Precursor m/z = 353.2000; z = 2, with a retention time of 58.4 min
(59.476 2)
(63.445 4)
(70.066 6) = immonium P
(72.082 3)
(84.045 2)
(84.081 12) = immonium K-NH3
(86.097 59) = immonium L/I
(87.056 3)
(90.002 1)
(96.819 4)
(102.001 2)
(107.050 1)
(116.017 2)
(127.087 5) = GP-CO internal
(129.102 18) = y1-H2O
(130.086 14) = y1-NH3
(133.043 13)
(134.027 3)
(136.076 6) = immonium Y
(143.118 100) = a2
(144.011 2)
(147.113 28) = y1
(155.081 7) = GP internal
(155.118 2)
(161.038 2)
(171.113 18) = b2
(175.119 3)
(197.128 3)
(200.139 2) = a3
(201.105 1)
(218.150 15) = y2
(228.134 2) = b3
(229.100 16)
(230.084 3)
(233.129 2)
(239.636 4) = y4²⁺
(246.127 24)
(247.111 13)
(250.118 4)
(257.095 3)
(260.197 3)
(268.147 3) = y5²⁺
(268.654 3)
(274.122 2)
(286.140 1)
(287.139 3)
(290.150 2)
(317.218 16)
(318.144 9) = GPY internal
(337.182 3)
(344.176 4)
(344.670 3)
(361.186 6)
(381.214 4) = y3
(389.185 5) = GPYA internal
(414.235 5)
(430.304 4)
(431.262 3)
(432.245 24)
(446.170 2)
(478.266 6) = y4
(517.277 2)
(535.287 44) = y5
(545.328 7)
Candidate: GLGPYAK (99%)
Modifications: none | Elemental formula: C33H52N8O9 | Calculated mass: 704.3857 Da | Precursor error: -0.4 ppm | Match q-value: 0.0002

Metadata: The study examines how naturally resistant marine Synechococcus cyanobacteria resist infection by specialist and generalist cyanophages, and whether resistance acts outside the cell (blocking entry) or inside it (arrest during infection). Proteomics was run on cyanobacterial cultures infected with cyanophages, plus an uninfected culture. Sample conditions: organism: Synechococcus; treatment: uninfected. Enzyme: trypsin. Fragmentation was carried out by HCD, with Q Exactive as the instrument.